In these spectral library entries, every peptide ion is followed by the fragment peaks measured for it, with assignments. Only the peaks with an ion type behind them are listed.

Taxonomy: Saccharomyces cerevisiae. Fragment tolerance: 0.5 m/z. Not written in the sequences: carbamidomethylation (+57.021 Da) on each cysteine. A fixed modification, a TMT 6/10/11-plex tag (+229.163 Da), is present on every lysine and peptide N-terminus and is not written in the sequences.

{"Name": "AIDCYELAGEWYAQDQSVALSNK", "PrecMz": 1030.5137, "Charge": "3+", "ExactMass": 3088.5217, "peaks": [[376.2,12,"y_1"],[490.3,30,"y_2"],[547.7,6,"b_7²⁺"],[577.4,79,"y_3"],[578.3,8,"y_3 13C"],[583.4,10,"b_8²⁺"],[612.0,6,"b_9²⁺"],[676.4,12,"b_10²⁺"],[690.4,51,"y_4"],[743.5,9,"y_5-H2O"],[744.4,9,"y_5-NH3"],[761.5,100,"y_5"],[762.4,15,"y_5 13C"],[769.5,20,"b_11²⁺"],[850.8,11,"b_12²⁺"],[852.4,7,"b_5"],[860.6,23,"y_6"],[861.7,8,"y_6 13C"],[870.1,7,"y_13²⁺"],[886.5,15,"b_13²⁺"],[947.6,23,"y_7"],[1072.2,21,"b_16²⁺"],[1075.6,8,"y_8"],[1094.5,24,"b_7"],[1106.7,25,"b_17-H2O²⁺"],[1115.9,48,"b_17²⁺"],[1155.9,39,"b_18-H2O²⁺"],[1165.5,62,"b_8 or b_18²⁺"],[1190.6,14,"y_9"],[1200.8,64,"b_19²⁺"],[1222.6,7,"b_9"],[1257.3,56,"b_20²⁺"],[1291.5,6,"b_21-H2O²⁺"],[1300.5,17,"b_21²⁺"],[1318.6,8,"y_10"],[1348.7,8,"b_22-H2O²⁺"],[1351.6,53,"b_10"],[1352.7,16,"b_10 13C"],[1389.7,13,"y_11"],[1537.7,34,"b_11"],[1538.7,13,"b_11 13C"],[1700.7,34,"b_12"],[1701.7,13,"b_12 13C"],[1771.7,18,"b_13"],[1772.7,8,"b_13 13C"]]}
Assignment confidence: 99%

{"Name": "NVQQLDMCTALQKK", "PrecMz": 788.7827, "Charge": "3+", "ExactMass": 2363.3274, "peaks": [[344.2,18,"b_1"],[376.2,21,"y_1"],[443.2,12,"b_2"],[464.2,9,"b_6²⁺"],[571.3,18,"b_3"],[654.0,13,"y_7²⁺"],[699.3,20,"b_4"],[719.6,100,"y_8²⁺"],[733.5,31,"y_2"],[776.9,35,"y_9²⁺"],[812.4,10,"b_5"],[833.4,12,"y_10²⁺"],[861.7,26,"y_3"],[897.5,17,"y_11²⁺"],[927.8,76,"b_6"],[961.5,21,"y_12²⁺"],[974.6,13,"y_4"],[995.0,24,"b_13²⁺"],[1011.1,18,"y_13²⁺"],[1058.8,23,"b_7"]]}
Assignment confidence: 99%

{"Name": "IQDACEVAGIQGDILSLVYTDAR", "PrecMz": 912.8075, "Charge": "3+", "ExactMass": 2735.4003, "peaks": [[361.1,10,"y_3"],[462.1,26,"y_4"],[463.2,8,"y_4 13C"],[471.1,7,"b_2"],[607.2,27,"y_5-H2O"],[625.3,100,"y_5"],[626.3,30,"y_5 13C"],[657.3,7,"b_4"],[706.3,20,"y_6-H2O"],[724.3,69,"y_6"],[725.4,27,"y_6 13C"],[736.8,24,"b_12²⁺"],[794.4,23,"b_13²⁺"],[837.2,41,"y_7"],[850.3,49,"b_14²⁺"],[924.4,52,"y_8"],[925.5,26,"y_8 13C"],[946.4,20,"b_6"],[947.4,10,"b_6 13C"],[1007.2,15,"b_17²⁺"],[1019.5,7,"y_9-H2O"],[1037.4,30,"y_9"],[1038.5,18,"y_9 13C"],[1047.6,7,"b_18-H2O²⁺"],[1116.4,37,"b_8"],[1117.5,22,"b_8 13C"],[1137.9,18,"b_19²⁺"],[1173.6,13,"b_9"],[1174.5,9,"b_9 13C"],[1286.6,61,"b_10"],[1287.6,33,"b_10 13C"],[1322.6,16,"y_12"],[1414.6,7,"b_11"]]}
Assignment confidence: 99%